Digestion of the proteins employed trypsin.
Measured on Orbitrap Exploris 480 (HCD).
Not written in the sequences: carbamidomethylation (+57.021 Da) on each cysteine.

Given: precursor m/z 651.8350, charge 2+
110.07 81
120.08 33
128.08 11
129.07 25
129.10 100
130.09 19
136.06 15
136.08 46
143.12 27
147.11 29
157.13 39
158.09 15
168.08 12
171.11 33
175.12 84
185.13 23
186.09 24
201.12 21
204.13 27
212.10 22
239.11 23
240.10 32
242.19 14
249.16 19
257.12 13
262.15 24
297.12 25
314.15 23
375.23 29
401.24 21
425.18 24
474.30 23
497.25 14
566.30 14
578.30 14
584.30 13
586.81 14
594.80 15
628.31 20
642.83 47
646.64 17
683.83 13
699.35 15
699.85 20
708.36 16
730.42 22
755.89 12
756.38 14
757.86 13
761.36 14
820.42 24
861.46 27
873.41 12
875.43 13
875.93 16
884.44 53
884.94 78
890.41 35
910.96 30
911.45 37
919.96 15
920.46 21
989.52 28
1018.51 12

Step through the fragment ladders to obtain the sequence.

Converting the precursor at m/z 651.8350 (2+) to neutral mass gives 1301.655 Da.

From a start of water plus a proton (19.018), the y ions read from the C-terminal end:
y1 175.12: +156.10 = R
y2 262.15: +87.03 = S
y3 375.23: +113.08 = L/I
y4 474.30: +99.07 = V
y6 730.42: +256.12 = a mass that would fit Q + Q
y7 861.46: +131.04 = M
y8 989.52: +128.06 = Q
From the last y ion up to MH+: 313.14 = an unread stretch

With a proton (1.007) as the starting point, the b ladder from the N-terminus reads:
b2 186.09: +185.08 = a gap that may be A + N, or G + Q (this step gives no order)
b3 314.15: +128.06 = Q

Together the steps give [185.08]QQM[256.12]VLSR, with each open stretch written as its mass. L = Leu or Ile.

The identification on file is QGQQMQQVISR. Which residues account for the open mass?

185.08: QG, 185.080 by calculation
256.12: QQ, 256.117 by calculation
Calculated mass 1301.651 Da; observed 1301.655 Da.

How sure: high
Marked peaks: 158.09 = a2, 168.08 = b2-H2O, 175.12 = y1, 186.09 = b2, 262.15 = y2, 297.12 = b3-NH3, 314.15 = b3, 375.23 = y3, 425.18 = b4-NH3, 474.30 = y4, 642.83 = prec-H2O^2, 730.42 = y6, 861.46 = y7, 989.52 = y8